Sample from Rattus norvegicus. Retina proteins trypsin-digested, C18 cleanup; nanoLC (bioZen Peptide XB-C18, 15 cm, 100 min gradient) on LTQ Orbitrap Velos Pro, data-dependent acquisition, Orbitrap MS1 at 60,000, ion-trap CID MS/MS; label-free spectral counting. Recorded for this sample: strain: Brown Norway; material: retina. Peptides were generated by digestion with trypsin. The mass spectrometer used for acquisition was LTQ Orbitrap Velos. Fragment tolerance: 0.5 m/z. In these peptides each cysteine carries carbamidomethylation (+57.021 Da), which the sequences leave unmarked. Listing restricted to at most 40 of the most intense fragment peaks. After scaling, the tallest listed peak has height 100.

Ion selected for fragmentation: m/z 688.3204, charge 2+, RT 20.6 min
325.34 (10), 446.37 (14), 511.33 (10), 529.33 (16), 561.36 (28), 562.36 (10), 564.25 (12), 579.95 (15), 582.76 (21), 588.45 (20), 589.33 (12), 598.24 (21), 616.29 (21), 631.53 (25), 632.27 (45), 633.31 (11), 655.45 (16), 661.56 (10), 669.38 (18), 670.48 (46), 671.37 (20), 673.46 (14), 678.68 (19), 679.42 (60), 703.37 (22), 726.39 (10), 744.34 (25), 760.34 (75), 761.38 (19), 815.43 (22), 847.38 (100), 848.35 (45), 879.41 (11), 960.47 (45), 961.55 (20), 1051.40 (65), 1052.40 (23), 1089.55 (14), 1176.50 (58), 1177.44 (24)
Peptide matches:
* NPLGDDEASATASK (prob. 0.90)
* AQSELSGAADEAAR (prob. 0.05)
More than one sequence is compatible with the scan.
Precursor error: -0.0 ppm; Intensity explained: 21%; Source protein: Rhodopsin (Rho, P51489); Location: 326-339; Residues whose order the peaks leave open: G4-D5, D6-A8, S9-K14
Assignments (first sequence): b3 = 325.34 | y6 = 564.25 | y12^2 = 582.76 | y13^2 = 631.53 | p-H2O^2 = 679.42 | y9 = 879.41 | y11 = 1051.40 | y11+i = 1052.40